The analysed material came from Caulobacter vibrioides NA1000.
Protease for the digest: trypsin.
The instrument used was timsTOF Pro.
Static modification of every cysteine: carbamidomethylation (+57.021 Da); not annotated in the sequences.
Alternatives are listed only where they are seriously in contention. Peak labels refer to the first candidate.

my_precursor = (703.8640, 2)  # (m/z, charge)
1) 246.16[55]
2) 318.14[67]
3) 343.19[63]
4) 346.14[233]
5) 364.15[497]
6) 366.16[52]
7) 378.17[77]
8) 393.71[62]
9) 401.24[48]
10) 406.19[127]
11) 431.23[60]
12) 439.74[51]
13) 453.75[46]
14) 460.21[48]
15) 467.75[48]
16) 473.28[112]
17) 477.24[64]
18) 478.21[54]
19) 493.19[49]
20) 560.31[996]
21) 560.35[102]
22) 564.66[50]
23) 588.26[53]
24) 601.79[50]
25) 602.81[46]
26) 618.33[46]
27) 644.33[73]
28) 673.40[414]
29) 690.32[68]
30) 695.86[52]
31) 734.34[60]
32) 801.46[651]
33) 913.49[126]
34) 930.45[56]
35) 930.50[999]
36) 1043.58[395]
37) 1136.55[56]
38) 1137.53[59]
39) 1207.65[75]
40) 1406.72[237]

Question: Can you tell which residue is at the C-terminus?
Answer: R, arginine.

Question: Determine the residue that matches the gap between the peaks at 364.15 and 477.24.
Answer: Delta = 113.09; match: leucine or isoleucine (L/I) (residue mass 113.08).

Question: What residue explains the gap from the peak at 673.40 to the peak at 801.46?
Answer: They sit 128.06 apart, and that matches glutamine (Q) (residue mass 128.06).

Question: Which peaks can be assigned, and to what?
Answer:
y2 246.16
y4 473.28
y5 560.31
y6 673.40
y7 801.46
y7++ 401.24
y8 930.50
y9 1043.58
b3 364.15
b4 477.24
b6 734.34
y8-NH3 913.49
b3-H2O 346.14
b5-H2O 588.26
p 1406.72

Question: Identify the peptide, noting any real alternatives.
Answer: EAYIEQISNLAR (prob. 0.99)

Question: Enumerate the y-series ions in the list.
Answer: y2, y4, y5, y6, y7, y8 and y9.